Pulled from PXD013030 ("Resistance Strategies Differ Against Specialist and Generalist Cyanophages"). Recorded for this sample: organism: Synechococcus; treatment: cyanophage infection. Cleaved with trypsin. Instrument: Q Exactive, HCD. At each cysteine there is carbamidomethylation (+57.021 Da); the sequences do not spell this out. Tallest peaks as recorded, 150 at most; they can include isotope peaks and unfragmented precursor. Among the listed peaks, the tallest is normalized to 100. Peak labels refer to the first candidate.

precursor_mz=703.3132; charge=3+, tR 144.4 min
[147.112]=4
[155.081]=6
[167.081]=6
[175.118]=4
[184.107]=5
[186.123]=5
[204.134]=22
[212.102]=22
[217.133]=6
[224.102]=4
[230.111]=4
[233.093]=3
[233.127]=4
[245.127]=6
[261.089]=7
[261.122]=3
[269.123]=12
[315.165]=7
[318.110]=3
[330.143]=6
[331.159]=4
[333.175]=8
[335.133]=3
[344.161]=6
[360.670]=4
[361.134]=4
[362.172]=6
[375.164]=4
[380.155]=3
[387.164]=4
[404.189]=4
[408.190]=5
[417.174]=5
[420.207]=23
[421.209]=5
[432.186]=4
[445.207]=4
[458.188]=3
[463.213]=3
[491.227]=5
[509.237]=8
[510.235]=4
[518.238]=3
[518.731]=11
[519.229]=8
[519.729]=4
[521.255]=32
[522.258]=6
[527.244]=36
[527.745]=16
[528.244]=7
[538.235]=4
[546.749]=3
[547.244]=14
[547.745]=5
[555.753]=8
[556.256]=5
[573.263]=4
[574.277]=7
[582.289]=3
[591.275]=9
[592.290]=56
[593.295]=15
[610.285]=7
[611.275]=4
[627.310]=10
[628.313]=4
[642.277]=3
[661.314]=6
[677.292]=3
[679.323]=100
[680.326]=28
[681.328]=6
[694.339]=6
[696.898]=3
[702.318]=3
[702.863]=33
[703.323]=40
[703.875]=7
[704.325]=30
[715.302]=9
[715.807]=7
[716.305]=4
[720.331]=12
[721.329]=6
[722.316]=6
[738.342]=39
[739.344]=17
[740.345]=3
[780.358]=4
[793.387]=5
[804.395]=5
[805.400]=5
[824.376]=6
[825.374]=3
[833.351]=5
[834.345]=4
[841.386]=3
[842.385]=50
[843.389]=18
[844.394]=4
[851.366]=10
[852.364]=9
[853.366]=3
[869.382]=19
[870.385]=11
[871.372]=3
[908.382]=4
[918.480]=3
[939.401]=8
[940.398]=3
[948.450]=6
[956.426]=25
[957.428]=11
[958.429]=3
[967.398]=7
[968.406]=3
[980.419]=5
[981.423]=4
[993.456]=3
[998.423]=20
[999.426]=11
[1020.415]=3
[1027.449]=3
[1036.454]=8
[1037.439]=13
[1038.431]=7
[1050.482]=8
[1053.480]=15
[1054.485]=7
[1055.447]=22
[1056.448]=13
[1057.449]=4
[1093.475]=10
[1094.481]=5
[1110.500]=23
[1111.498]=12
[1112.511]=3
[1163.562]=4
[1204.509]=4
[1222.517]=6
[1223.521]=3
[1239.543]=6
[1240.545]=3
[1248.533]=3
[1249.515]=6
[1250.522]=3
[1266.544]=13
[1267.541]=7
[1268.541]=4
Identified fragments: 147.112 y1, 204.134 y2, 333.175 y3, 420.207 y4, 521.255 y5, 592.290 y6, 679.323 y7, 842.385 y8, 956.426 y9, 1053.480 y10, 527.244 y10^2+, 1110.500 y11, 555.753 y11^2+, 1239.543 y12, 245.127 b2, 408.190 b3, 509.237 b4, 610.285 b5, 738.342 b6, 869.382 b7, 998.423 b8, 1055.447 b9, 1266.544 b11, 186.123 y2-H2O, 315.165 y3-H2O, 574.277 y6-H2O, 661.314 y7-H2O, 331.159 y7-H2O^2+, 824.376 y8-H2O, 939.401 y9-NH3, 1036.454 y10-NH3, 518.238 y10-H2O^2+, 518.731 y10-NH3^2+, 1093.475 y11-NH3, 546.749 y11-H2O^2+, 547.244 y11-NH3^2+, 1222.517 y12-NH3, 611.275 y12-H2O^2+, 491.227 b4-H2O, 720.331 b6-H2O, 851.366 b7-H2O, 980.419 b8-H2O, 1037.439 b9-H2O, 1248.533 b11-H2O, 1249.515 b11-NH3, 217.133 a2, 582.289 a5, 841.386 a7, 1027.449 a9, 155.081 GP internal, 184.107 PN-CO internal, 212.102 PN internal, 230.111 TQ internal, 233.093 ME-CO internal, 233.127 PY-CO internal, 261.089 ME internal, 261.122 PY internal, 269.123 GPN internal, 318.110 MEG internal, 344.161 PYT-H2O internal, 362.172 PYT internal, 375.164 PNY internal, 432.186 GPNY internal, 591.275 PYTTQ internal, 722.316 PYTTQM internal, 421.209 y4 M+1, 519.229 y10-NH3^2+ M+1, 519.729 y10-NH3^2+ M+2, 522.258 y5 M+1, 527.745 y10^2+ M+1, 528.244 y10^2+ M+2, 547.745 y11-NH3^2+ M+1, 556.256 y11^2+ M+1, 593.295 y6 M+1, 680.326 y7 M+1, 681.328 y7 M+2, 721.329 b6-H2O M+1, 739.344 b6 M+1, 740.345 b6 M+2, 825.374 y8-H2O M+1, 843.389 y8 M+1, 844.394 y8 M+2, 852.364 b7-H2O M+1, 853.366 b7-H2O M+2, 870.385 b7 M+1, 940.398 y9-NH3 M+1, 957.428 y9 M+1, 958.429 y9 M+2, 981.423 b8-H2O M+1, 999.426 b8 M+1, 1054.485 y10 M+1, 1056.448 b9 M+1, 1057.449 b9 M+2, 1094.481 y11-NH3 M+1, 1111.498 y11 M+1, 1223.521 y12-NH3 M+1, 1240.545 y12 M+1, 1250.522 b11-NH3 M+1, 1267.541 b11 M+1, 1268.541 b11 M+2
Best match: FPYTTQMEGPNYSATSEGK
Assignment confidence: high, 98%
Monoisotopic mass: 2106.9204 Da
Error: -1.3 ppm
Matched intensity: 78%
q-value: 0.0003
Observed mass: 2106.918 Da